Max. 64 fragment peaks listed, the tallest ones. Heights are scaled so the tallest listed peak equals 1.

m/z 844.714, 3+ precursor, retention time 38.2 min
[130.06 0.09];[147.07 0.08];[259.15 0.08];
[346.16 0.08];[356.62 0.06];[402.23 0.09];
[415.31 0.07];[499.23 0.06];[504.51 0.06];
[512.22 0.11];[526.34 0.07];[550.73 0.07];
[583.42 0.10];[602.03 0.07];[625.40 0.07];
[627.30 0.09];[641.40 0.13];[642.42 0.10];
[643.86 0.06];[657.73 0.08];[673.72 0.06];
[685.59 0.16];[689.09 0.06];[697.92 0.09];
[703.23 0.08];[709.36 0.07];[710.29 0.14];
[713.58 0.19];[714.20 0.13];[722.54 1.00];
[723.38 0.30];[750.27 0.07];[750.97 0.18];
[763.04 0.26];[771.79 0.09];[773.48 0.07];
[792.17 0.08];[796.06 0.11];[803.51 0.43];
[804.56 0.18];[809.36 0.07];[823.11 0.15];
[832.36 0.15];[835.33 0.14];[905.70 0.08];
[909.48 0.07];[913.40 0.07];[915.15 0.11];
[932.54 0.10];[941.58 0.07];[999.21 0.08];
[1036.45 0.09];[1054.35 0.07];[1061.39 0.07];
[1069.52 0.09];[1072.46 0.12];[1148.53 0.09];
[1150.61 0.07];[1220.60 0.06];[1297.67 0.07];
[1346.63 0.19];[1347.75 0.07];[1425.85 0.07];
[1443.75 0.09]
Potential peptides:
1. GNWGTTEDDIPPTSEEPTTEVEK (good, 90%)
PTMs: none; Chemical formula: C107H162N26O45; Calculated mass: 2531.1187 Da; Measured neutral mass: 2531.120 Da; Order not shown by the fragments: G1-G4, T5-I10, S14-E15, P17-T19, E20-E22
Fragment assignments: {"147.07": "y1", "504.51": "y4", "803.51": "y7", "402.23": "y7++", "932.54": "y8", "1148.53": "y10", "625.40": "y11++", "1346.63": "y12", "1443.75": "y13", "722.54": "y13++", "415.31": "b4", "130.06": "y1-NH3", "259.15": "y2-NH3", "713.58": "y13-H2O++", "499.23": "b5-NH3", "1072.46": "b10-NH3", "804.56": "y7 isotope", "1347.75": "y12 isotope"}

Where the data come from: Taxon: Arabidopsis thaliana. Sample details: treatment: CLE45 peptide; material: roots; dose: 20 nM; time: 3 h treatment; extract: anti-GFP immunoprecipitate, gel lane 15-250 kDa. Protein cleavage by trypsin. The data come from Orbitrap Fusion. Fragment tolerance: 0.5 m/z.